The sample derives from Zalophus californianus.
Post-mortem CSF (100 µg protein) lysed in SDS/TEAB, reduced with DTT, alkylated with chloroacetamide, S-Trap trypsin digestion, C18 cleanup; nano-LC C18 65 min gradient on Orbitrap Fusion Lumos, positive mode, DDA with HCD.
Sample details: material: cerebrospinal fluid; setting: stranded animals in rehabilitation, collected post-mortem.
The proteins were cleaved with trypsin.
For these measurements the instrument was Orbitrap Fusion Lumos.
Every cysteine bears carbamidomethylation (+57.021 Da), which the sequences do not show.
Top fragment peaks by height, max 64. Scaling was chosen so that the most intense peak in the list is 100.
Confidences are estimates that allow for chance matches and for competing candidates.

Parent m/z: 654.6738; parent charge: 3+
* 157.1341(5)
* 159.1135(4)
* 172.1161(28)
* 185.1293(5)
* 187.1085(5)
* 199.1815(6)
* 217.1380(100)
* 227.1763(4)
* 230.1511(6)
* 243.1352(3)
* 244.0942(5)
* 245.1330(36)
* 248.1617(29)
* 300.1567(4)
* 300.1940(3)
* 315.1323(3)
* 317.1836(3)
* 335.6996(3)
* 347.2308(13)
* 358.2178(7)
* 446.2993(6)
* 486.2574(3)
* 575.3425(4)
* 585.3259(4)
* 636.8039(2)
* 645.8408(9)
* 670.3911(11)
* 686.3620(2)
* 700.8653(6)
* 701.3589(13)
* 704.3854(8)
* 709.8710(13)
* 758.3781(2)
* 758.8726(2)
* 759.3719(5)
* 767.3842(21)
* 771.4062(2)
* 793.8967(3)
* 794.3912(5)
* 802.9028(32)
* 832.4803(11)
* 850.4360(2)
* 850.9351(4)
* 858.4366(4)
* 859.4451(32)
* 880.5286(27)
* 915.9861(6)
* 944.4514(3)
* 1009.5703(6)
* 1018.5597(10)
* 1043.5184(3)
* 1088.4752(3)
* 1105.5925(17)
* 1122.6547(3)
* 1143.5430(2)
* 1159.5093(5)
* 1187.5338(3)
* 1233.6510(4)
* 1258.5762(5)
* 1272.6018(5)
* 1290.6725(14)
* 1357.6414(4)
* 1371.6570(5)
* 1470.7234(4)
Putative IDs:
1. MLLADQGQSWKEEVVTK - 99%
Chemical formula: C86H140N22O28S
Calculated monoisotopic mass: 1960.9928 Da
Precursor error: +3.4 ppm
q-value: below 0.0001
Assigned peaks:
mz,ion
248.16,y2
347.23,y3
446.30,y4
575.34,y5
704.39,y6
832.48,y7
1018.56,y8
1105.59,y9
1233.65,y10
1290.67,y11
645.84,y11++
709.87,y12++
767.38,y13++
802.90,y14++
859.45,y15++
915.99,y16++
245.13,b2
358.22,b3
944.45,b9
230.15,y2-H2O
700.87,y12-H2O++
701.36,y12-NH3++
758.38,y13-H2O++
793.90,y14-H2O++
794.39,y14-NH3++
850.44,y15-H2O++
850.94,y15-NH3++
217.14,a2
157.13,int(LA-CO)
185.13,int(LA)
199.18,int(LL-CO)
227.18,int(LL)
244.09,int(DQ)
300.16,int(LAD)
300.19,int(VVT)
315.13,int(ADQ)
486.26,int(KEEV)